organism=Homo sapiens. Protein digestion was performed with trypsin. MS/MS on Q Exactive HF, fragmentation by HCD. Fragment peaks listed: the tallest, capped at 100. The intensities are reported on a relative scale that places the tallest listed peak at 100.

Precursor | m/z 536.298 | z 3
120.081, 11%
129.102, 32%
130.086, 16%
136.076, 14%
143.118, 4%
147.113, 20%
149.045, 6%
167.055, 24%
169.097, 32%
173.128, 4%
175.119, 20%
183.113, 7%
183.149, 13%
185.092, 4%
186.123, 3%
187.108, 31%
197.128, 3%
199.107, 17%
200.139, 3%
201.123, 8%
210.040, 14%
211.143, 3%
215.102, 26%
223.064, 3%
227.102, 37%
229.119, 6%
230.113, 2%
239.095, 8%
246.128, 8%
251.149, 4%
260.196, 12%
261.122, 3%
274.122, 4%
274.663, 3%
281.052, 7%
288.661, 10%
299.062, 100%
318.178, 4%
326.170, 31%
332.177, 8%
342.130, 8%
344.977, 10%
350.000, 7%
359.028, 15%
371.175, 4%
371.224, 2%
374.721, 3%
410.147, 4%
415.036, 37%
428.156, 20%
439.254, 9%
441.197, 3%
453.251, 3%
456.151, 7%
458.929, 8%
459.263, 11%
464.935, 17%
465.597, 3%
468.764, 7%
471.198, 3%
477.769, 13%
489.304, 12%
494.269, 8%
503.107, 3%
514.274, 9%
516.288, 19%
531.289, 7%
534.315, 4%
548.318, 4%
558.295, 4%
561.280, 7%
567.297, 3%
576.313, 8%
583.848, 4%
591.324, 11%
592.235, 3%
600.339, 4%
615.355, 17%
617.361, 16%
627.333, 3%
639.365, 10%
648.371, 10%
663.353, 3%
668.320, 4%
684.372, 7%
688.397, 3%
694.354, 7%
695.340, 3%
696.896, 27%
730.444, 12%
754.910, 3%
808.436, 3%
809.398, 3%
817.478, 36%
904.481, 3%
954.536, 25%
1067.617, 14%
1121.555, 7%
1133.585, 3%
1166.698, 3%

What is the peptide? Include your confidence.
VDPEVLHSLQTQLK
Certainty: firm

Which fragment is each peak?
147.113 y1 | 260.196 y2 | 489.304 y4 | 617.361 y5 | 730.444 y6 | 817.478 y7 | 954.536 y8 | 477.769 y8²⁺ | 1067.617 y9 | 534.315 y9²⁺ | 1166.698 y10 | 583.848 y10²⁺ | 648.371 y11²⁺ | 696.896 y12²⁺ | 464.935 y12³⁺ | 215.102 b2 | 441.197 b4 | 129.102 y1-H2O | 130.086 y1-NH3 | 600.339 y5-NH3 | 468.764 y8-H2O²⁺ | 639.365 y11-H2O²⁺ | 187.108 a2 | 326.170 int. PEV | 342.130 int. DPE | 439.254 int. PEVL | 576.313 int. PEVLH